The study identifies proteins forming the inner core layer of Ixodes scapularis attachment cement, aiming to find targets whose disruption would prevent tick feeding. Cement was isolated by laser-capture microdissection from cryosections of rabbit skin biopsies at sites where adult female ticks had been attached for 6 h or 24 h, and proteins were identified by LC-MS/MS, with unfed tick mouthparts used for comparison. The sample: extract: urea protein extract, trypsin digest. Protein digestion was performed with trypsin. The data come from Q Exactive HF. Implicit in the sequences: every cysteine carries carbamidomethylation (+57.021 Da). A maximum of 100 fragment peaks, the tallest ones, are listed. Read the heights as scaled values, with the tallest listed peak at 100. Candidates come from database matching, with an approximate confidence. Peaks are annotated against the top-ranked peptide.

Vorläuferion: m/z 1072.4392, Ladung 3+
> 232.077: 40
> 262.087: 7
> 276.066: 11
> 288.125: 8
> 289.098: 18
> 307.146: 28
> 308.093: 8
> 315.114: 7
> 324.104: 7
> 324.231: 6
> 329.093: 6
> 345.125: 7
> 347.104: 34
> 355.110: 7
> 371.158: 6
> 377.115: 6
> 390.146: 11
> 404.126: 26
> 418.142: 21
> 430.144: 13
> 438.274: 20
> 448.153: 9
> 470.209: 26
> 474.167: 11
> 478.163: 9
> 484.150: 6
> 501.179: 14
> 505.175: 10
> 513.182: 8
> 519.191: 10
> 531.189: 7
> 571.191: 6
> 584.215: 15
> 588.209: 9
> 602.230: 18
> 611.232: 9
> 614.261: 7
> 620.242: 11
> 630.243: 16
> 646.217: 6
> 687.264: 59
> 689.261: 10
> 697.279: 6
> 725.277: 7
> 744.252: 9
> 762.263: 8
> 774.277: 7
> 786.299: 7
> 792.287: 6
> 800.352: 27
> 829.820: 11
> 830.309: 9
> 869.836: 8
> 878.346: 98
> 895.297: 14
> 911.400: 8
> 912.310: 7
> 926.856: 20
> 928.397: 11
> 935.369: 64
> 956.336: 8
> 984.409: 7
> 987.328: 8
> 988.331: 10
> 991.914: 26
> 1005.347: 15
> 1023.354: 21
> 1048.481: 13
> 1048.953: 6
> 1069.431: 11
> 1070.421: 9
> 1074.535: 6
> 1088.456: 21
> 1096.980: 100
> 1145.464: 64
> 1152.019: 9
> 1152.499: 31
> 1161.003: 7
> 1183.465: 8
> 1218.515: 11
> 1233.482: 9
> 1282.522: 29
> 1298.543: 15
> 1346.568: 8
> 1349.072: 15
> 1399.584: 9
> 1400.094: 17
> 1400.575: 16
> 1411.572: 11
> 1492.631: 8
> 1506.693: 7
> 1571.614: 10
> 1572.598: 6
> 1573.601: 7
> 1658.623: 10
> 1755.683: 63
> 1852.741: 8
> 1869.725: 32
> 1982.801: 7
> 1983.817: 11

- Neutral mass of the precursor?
  3214.296 Da [(m/z − 1.00728) × 3].

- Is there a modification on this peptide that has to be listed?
  No, none to report.

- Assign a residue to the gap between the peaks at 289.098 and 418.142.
  The gap amounts to 129.044; the matching residue is glutamate (E) at residue mass 129.043.

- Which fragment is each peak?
  232.077: b2
262.087: int(TC)
276.066: int(CD)
289.098: b3
307.146: y2
324.104: int(CY)
324.231: int(PII)
329.093: int(CGE-H2O)
345.125: int(PSC)
347.104: int(CGE)
377.115: int(TCD)
390.146: a4
404.126: int(CDQ)
418.142: b4
438.274: int(PIIN)
448.153: int(CGET)
470.209: y3
474.167: int(PSCE)
478.163: int(TTCD)
501.179: b5-H2O
505.175: int(TCDQ)
519.191: b5
602.230: b6-H2O
611.232: int(PSCEH)
620.242: b6
630.243: y4
687.264: y5
697.279: y11-H2O^2+
762.263: b7-H2O
786.299: y12^2+
800.352: y6
829.820: y13^2+
869.836: y14-NH3^2+
878.346: y14^2+
895.297: b8
926.856: y15-NH3^2+
928.397: y7
935.369: y15^2+
991.914: y16^2+
1005.347: b9-H2O
1023.354: b9
1088.456: y18-NH3^2+
1096.980: y18^2+
1145.464: y9
1152.019: y19-H2O^2+
1152.499: y19-NH3^2+
1161.003: y19^2+
1218.515: y20^2+
1233.482: b11
1282.522: y10
1298.543: y21^2+
1346.568: b12
1349.072: y22^2+
1399.584: y23^2+
1400.094: y23^2+ isotope
1411.572: y11
1492.631: y25^2+
1571.614: y12
1658.623: y13
1755.683: y14
1869.725: y15
1982.801: y16
1983.817: y16 isotope

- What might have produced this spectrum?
  ACGETTCDQPIINPSCEHGCQLGCYCK
Confidence: very strong
Other candidates: nothing close

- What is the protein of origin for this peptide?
  Secreted protein, putative (8038125, B7QA05, Ixodes scapularis), residues 48 to 74.

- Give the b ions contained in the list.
  b2, b3, b4, b5, b6, b8, b9, b11 and b12.

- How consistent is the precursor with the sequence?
  We calculate m/z 1072.4308, so the error is +7.9 ppm.

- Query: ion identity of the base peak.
  mz=1096.980; ion=y18^2+; description=the last 18 residues (PIINPSCEHGCQLGCYCK), charge 2+